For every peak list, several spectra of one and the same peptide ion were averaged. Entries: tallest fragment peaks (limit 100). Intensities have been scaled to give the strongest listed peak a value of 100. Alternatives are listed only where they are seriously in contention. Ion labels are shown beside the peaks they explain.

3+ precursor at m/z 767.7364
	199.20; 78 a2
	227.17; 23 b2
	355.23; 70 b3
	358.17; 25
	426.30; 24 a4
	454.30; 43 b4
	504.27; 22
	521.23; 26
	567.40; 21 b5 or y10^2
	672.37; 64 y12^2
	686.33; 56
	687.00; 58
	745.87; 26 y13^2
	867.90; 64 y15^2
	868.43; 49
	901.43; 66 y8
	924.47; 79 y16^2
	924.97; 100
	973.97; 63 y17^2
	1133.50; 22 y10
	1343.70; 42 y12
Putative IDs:
* LLQVLEDFPLTMPHGTQSFK: 90%
Chemical formula: C106H165N25O30S
Bond coverage: 8 of 19
Order not shown by the fragments: E6-D7, P9-L10, T11-M12, P13-K20

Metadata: The sample was prepared from Rattus norvegicus. The peptide ions were fragmented by CID. Fragments were measured at unit resolution, so match them within 0.5 m/z.